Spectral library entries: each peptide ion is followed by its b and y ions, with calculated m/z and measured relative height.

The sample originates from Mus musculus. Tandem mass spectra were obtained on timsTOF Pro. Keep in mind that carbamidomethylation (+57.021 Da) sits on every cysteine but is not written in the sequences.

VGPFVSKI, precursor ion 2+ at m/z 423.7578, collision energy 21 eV
347.229=0.97 "y3"|401.218=0.69 "b4"|446.297=1.00 "y4"|500.287=0.47 "b5"|593.366=0.46 "y5"
690.419=0.26 "y6"|715.414=0.91 "b7"|747.440=0.53 "y7"

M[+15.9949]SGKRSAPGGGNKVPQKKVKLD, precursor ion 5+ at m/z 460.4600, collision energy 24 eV
474.292=0.41 "y4"|478.300=0.82 "y8^2+"|501.743=0.09 "b11^2+"|527.835=0.63 "y9^2+"|558.764=0.76 "b12^2+"
576.292=0.71 "b5"|602.387=1.00 "y5"|730.482=0.62 "y6"|782.962=0.38 "y15^2+"|858.541=0.20 "y7"
955.594=0.68 "y8"|1002.479=0.24 "b11"

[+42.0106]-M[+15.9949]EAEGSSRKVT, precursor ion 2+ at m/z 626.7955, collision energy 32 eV
319.096=0.55 "b2"|390.133=0.69 "b3"|519.176=0.49 "b4"|590.362=0.55 "y5"|677.394=0.48 "y6"
734.416=1.00 "y7"|863.458=0.40 "y8"|906.362=0.39 "b8"|934.495=0.43 "y9"|1063.538=0.68 "y10"

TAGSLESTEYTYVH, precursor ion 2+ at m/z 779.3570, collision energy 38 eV
317.146=0.49 "b4"|418.208=0.93 "y3"|559.272=0.53 "b6"|646.304=0.59 "b7"|682.320=1.00 "y5"
811.362=0.61 "y6"|876.395=0.39 "b9"|912.410=0.17 "y7"|999.442=0.49 "y8"